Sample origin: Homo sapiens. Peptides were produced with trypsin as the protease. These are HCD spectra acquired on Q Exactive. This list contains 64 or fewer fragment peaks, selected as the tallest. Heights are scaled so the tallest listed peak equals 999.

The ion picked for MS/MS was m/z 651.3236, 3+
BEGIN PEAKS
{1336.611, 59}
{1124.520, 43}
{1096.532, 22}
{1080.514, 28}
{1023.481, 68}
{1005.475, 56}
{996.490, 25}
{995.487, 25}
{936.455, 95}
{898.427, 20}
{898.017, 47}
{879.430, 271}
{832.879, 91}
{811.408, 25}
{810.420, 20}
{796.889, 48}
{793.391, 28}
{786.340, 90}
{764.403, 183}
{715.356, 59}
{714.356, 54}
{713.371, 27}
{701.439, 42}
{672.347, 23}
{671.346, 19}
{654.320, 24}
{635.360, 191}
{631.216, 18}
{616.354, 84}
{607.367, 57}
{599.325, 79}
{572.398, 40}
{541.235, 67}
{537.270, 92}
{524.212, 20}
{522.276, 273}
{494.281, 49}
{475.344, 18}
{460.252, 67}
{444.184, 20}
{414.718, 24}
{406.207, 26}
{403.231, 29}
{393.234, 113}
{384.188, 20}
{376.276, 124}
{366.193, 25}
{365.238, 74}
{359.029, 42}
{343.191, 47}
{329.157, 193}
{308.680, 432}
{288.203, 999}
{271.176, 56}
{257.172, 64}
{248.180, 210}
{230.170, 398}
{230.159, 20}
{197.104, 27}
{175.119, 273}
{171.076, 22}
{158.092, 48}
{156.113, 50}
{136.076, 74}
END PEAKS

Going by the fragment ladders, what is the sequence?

With a charge of 3+, the precursor at m/z 651.3236 amounts to 1950.949 Da as a neutral molecule.

The y series goes from the C-terminus, and its starting value is water plus a proton (19.018):
y1 175.119: +156.101 = R
y2 288.203: +113.084 = L/I
y3 403.231: +115.028 = D
y5 616.354: +213.123 = tentatively G + R, or N + V, order unknown
From the final y ion to the whole peptide (MH+): 1335.60 = residues left unassigned

The b-ion series, read from the N-terminus, with a start of 1.007 (one proton):
b1 393.234: +392.227 = Y with the terminal +229.16
b2 522.276: +129.042 = E
b3 635.360: +113.084 = L/I
b4 764.403: +129.043 = E
b5 879.430: +115.027 = D
b6 936.455: +57.025 = G
b7 1023.481: +87.026 = S
b ion 1336.611: +313.130 = residues left unassigned

Together the steps give (+229.16)-YELEDGS[gap 313.130][gap 213.123]DLR, with each open stretch written as its mass. Leu and Ile weigh the same, so both are written L.

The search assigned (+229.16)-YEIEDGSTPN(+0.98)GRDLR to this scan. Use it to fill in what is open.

- TPN(+0.98): calculated 313.127, observed 313.130
- GR: calculated 213.123, observed 213.123
Peptide mass: 1950.949 Da (calculated).

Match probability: 0.99
Annotated peaks: 175.119 = y1; 288.203 = y2; 403.231 = y3; 616.354 = y5; 308.680 = y5^2; 366.193 = y6^2; 414.718 = y7^2; 537.270 = y10^2; 393.234 = b1; 522.276 = b2; 635.360 = b3; 764.403 = b4; 879.430 = b5; 936.455 = b6; 1023.481 = b7; 1336.611 = b10; 832.879 = b13^2; 158.092 = y1-NH3; 271.176 = y2-NH3; 599.325 = y5-NH3; 713.371 = y6-H2O; 714.356 = y6-NH3; 810.420 = y7-H2O; 811.408 = y7-NH3; 406.207 = y7-NH3^2; 1005.475 = b7-H2O; 365.238 = a1; 494.281 = a2; 607.367 = a3; 995.487 = a7; 329.157 = int(N(+0.98)GR); 444.184 = int(N(+0.98)GRD); 541.235 = int(PN(+0.98)GRD); 654.320 = int(PN(+0.98)GRDL); 136.076 = imm Y; 230.170 = whole tag; 996.490 = a7 isotope